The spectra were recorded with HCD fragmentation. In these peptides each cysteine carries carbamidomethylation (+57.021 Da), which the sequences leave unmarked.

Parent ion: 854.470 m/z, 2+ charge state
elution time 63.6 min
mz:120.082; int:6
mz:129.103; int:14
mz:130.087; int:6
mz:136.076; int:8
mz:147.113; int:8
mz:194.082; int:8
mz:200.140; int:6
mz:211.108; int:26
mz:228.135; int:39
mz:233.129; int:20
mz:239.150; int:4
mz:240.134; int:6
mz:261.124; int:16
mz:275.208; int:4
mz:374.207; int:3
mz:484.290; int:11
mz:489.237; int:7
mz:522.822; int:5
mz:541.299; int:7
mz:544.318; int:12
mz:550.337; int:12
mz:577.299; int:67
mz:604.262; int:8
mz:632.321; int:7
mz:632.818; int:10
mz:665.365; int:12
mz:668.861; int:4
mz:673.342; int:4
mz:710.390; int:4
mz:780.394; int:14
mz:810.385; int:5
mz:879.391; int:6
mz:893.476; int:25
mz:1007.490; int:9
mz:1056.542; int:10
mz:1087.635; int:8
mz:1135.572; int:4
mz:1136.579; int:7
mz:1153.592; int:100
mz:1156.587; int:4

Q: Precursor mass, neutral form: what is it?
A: The expression (m/z − 1.00728) × 2 evaluates to 1706.925 Da.

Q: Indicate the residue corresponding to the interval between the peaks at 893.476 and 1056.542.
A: Gap of 163.066 observed, consistent with residue mass 163.063 for tyrosine (Y).

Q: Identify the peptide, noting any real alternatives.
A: KAKVQPYLDDFQKK, probability 90%

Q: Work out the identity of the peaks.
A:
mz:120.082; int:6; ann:Imm-F
mz:129.103; int:14; ann:y(1)-18
mz:130.087; int:6; ann:y(1)-17
mz:136.076; int:8; ann:Imm-Y
mz:147.113; int:8; ann:y(1)
mz:194.082; int:8; ann:n/a
mz:200.140; int:6; ann:b(2)
mz:211.108; int:26; ann:n/a
mz:228.135; int:39; ann:int(VQ)
mz:233.129; int:20; ann:int(PY-28)
mz:239.150; int:4; ann:n/a
mz:240.134; int:6; ann:n/a
mz:261.124; int:16; ann:int(PY)
mz:275.208; int:4; ann:y(2)
mz:374.207; int:3; ann:int(PYL)
mz:484.290; int:11; ann:n/a
mz:489.237; int:7; ann:int(PYLD)
mz:522.822; int:5; ann:n/a
mz:541.299; int:7; ann:n/a
mz:544.318; int:12; ann:n/a
mz:550.337; int:12; ann:y(4)
mz:577.299; int:67; ann:y(9)^2+
mz:604.262; int:8; ann:int(PYLDD)
mz:632.321; int:7; ann:y(10)-18^2+
mz:632.818; int:10; ann:y(10)-17^2+
mz:665.365; int:12; ann:y(5)
mz:668.861; int:4; ann:n/a
mz:673.342; int:4; ann:n/a
mz:710.390; int:4; ann:n/a
mz:780.394; int:14; ann:y(6)
mz:810.385; int:5; ann:n/a
mz:879.391; int:6; ann:n/a
mz:893.476; int:25; ann:y(7)
mz:1007.490; int:9; ann:n/a
mz:1056.542; int:10; ann:y(8)
mz:1087.635; int:8; ann:n/a
mz:1135.572; int:4; ann:y(9)-18
mz:1136.579; int:7; ann:n/a
mz:1153.592; int:100; ann:y(9)
mz:1156.587; int:4; ann:n/a

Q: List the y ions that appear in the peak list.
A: y1, y2, y4, y5, y6, y7, y8 and y9.